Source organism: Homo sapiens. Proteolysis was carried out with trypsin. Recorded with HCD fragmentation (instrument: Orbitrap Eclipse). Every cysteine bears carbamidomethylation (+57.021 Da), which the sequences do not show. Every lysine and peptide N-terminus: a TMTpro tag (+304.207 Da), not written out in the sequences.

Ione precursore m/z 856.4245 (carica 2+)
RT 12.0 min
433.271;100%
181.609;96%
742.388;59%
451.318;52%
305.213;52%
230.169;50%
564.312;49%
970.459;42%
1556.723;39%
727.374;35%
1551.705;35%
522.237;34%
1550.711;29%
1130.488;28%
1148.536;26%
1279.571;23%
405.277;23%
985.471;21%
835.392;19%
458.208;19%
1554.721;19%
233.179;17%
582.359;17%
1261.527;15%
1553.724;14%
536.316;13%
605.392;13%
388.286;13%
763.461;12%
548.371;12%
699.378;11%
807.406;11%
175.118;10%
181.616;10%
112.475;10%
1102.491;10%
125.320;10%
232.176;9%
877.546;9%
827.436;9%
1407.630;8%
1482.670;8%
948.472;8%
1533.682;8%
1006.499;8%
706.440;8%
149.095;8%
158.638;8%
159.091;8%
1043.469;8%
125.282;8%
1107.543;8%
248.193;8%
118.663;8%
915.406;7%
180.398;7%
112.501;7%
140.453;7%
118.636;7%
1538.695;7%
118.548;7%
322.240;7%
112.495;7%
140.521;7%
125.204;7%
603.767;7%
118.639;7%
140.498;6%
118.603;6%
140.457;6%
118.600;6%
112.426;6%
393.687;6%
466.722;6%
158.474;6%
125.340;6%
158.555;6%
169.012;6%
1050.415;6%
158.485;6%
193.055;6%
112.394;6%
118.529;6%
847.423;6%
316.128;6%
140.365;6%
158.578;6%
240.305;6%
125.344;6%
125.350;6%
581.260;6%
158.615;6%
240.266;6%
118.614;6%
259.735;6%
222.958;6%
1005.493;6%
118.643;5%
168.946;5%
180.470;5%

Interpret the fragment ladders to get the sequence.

Precursor (2+) at m/z 856.4245: neutral mass 1710.834 Da.

y series, read from the C-terminus, starting from water plus a proton (19.018):
y1 451.318: +432.300 = K(+304.21)
y2 582.359: +131.041 = M
y3 742.388: +160.029 = C(+57.02)
y5 985.471: +243.083 = a mass that would fit D + Q, or E + N, or G + W
y6 1148.536: +163.065 = Y
y7 1279.571: +131.035 = M
How far from the last y ion to MH+? 432.27 = Q with the terminal +304.21

With a proton (1.007) as the starting point, the b ladder from the N-terminus reads:
b1 433.271: +432.264 = Q with the terminal +304.21
b2 564.312: +131.041 = M
b3 727.374: +163.062 = Y
b5 970.459: +243.085 = a mass that would fit D + Q, or E + N, or G + W
b6 1130.488: +160.029 = C(+57.02)
b7 1261.527: +131.039 = M
From the final b ion to the whole peptide (MH+ minus water): 432.30 = K(+304.21)

Reading, N- to C-terminus: QMY[243.085]CMK (unresolved stretches are given as masses).

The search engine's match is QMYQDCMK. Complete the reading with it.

- QD: calculated 243.086, observed 243.085
Total: 1710.839 Da calculated, 1710.834 Da from the precursor.

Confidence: 99%
Peak annotations: 305.213: tag ion, 405.277: a_1, 433.271: b_1, 451.318: y_1, 536.316: a_2, 564.312: b_2, 582.359: y_2, 699.378: a_3, 727.374: b_3, 742.388: y_3, 847.423: p-18^2, 970.459: b_5, 985.471: y_5, 1102.491: a_6, 1130.488: b_6, 1148.536: y_6, 1261.527: b_7, 1279.571: y_7